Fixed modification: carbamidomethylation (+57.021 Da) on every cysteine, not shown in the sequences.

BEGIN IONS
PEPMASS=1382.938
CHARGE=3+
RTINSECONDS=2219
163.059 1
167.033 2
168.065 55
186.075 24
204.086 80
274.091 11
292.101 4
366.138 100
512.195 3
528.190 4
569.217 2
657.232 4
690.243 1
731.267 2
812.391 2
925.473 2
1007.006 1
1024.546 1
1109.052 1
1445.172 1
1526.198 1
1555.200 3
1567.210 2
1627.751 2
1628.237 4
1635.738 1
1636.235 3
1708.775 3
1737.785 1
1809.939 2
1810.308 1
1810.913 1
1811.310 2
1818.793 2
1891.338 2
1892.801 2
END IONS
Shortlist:
#1 LNDTTLQVLNTWYTK, glycosylated (about 2337 Da of glycan, composition uncertain): strong
Fragment matches: 812.391 y6, 925.473 y7, 1024.546 y8, 168.065 HexNAc-2H2O oxonium, 186.075 HexNAc-H2O oxonium, 204.086 HexNAc oxonium, 366.138 HexHexNAc oxonium, 512.195 HexHexNAcFuc oxonium, 528.190 Hex2HexNAc oxonium, 1007.006 Y1 2+, 1809.939 Y0

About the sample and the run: Enzyme: trypsin. Fragmentation type: HCD.